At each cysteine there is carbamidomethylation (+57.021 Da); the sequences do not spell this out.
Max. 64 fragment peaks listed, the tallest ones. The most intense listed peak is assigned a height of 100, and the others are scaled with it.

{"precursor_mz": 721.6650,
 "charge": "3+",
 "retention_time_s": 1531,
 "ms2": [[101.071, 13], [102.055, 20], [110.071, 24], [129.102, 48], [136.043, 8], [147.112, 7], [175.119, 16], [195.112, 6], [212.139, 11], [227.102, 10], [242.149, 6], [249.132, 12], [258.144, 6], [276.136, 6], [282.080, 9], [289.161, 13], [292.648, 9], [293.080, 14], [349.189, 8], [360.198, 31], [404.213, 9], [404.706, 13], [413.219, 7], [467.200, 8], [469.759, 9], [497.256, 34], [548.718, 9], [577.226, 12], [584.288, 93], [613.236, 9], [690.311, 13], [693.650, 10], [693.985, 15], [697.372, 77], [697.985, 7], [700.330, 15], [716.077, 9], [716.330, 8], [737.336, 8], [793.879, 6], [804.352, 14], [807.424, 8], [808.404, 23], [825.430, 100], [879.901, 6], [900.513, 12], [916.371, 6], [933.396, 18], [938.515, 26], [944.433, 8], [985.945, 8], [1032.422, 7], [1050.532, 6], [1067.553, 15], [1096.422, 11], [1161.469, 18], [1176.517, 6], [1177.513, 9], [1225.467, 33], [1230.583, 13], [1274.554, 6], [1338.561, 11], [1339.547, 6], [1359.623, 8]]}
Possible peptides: {"KM(ox)EGDLNEM(diox)EIQLSHANR": "probable, 90%"}
Mods: oxidation on M2 and dioxidation on M9 | Monoisotopic mass: 2161.9732 Da | Explained intensity: 82%
What each peak is:
175.119 y1
289.161 y2
360.198 y3
497.256 y4
249.132 y4²⁺
584.288 y5
292.648 y5²⁺
697.372 y6
349.189 y6²⁺
825.430 y7
413.219 y7²⁺
938.515 y8
469.759 y8²⁺
1067.553 y9
1230.583 y10
1359.623 y11
737.336 y12²⁺
793.879 y13²⁺
879.901 y15²⁺
944.433 y16²⁺
276.136 b2
577.226 b5
690.311 b6
804.352 b7
933.396 b8
467.200 b8²⁺
1096.422 b9
548.718 b9²⁺
1225.467 b10
613.236 b10²⁺
1338.561 b11
807.424 y7-H2O
808.404 y7-NH3
404.213 y7-H2O²⁺
404.706 y7-NH3²⁺
1050.532 y9-NH3
212.139 b2-CH4SO
916.371 b8-NH3
1032.422 b9-CH4SO
1161.469 b10-CH4SO
1274.554 b11-CH4SO
700.330 parent-CH4SO³⁺
242.149 IQ internal
293.080 EM(diox) internal
101.071 immonium Q
102.055 immonium E
110.071 immonium H

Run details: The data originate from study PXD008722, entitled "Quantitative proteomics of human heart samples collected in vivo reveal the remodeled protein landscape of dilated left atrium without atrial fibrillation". The sample derives from Homo sapiens. The proteins underwent trypsin digestion. How were the spectra acquired? On Q Exactive, using HCD.